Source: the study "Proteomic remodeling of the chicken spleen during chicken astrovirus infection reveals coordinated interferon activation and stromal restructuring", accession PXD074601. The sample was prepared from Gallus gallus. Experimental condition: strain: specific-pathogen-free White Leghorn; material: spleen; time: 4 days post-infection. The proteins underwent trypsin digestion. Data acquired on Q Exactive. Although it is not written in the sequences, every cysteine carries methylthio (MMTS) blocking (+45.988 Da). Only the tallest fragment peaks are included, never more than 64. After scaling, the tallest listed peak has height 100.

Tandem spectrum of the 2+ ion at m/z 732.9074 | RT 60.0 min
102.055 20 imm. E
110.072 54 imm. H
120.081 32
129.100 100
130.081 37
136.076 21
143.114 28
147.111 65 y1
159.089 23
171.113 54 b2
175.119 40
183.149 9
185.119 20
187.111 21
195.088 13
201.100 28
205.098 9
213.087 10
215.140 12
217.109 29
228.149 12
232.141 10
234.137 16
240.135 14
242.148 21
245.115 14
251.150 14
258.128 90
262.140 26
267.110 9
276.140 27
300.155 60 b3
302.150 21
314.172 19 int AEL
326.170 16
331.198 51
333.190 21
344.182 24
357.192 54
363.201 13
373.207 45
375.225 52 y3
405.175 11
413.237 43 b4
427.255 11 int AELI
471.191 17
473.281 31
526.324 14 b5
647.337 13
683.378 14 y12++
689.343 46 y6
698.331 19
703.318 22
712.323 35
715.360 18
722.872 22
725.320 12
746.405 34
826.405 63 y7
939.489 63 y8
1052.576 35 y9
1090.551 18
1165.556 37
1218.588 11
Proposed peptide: VAELILHGQEVEK [very high]
PTMs: none | Bond coverage: 9 of 12 | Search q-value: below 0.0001 | Protein match: Family with sequence similarity 114 member A1 (FAM114A1, A0A8V0YQR5) | Location: 463-475 | Residues the ladder does not order: G8-E10, V11-E12